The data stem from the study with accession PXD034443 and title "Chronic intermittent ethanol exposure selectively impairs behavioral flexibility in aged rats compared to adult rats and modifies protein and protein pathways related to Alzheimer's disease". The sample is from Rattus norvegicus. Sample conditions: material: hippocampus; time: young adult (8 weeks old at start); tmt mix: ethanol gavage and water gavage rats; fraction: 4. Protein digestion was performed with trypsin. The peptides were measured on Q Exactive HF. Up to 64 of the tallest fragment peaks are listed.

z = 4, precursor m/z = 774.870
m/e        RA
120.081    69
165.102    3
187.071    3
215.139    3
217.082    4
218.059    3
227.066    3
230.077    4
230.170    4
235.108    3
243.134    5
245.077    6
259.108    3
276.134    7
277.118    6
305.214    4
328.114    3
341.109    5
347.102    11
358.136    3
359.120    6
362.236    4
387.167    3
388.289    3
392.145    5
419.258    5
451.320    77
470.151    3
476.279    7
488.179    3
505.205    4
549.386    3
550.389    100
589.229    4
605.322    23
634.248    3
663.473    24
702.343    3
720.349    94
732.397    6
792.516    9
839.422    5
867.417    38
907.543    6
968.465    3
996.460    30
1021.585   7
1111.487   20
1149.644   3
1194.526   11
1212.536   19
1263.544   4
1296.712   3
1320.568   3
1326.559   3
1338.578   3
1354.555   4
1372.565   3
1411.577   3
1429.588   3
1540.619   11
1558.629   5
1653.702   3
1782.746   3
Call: [TMTpro]-GGGEDFEDTC[Carbamidomethyl]GELEFQNDEIVK[TMTpro] 99%
Mods: a TMTpro tag on the N-terminus, carbamidomethylation on C10 and a TMTpro tag on K22; Elemental formula: C120[13C]14H204N28[15N]4O49S; Monoisotopic mass: 3095.4527 Da; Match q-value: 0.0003; Residues whose order the peaks leave open: L13-E14
Interpreted peaks: 120.081 Imm-F, 187.071 int(GE), 215.139 int(EL-CO), 217.082 int(DT), 218.059 int(C[Carbamidomethyl]G), 227.066 int(ED-H2O), 230.077 int(ND), 243.134 int(EL), 245.077 int(ED), 259.108 int(FE-H2O), 276.134 int(FQ), 277.118 int(FE), 305.214 cleaved tag, 341.109 int(NDE-H2O), 347.102 int(C[Carbamidomethyl]GE), 358.136 int(QND), 359.120 int(NDE), 362.236 b1, 392.145 int(EDF), 419.258 b2, 451.320 y1, 476.279 b3, 505.205 int(FQND), 550.389 y2, 605.322 b4, 663.473 y3, 702.343 b5-H2O, 720.349 b5, 792.516 y4, 839.422 a6, 867.417 b6, 907.543 y5, 968.465 a7, 996.460 b7, 1021.585 y6, 1111.487 b8, 1149.644 y7, 1194.526 b9-H2O, 1212.536 b9, 1296.712 y8, 1354.555 b10-H2O, 1372.565 b10, 1411.577 b11-H2O, 1429.588 b11, 1540.619 b12-H2O, 1558.629 b12, 1653.702 b13-H2O, 1782.746 b14-H2O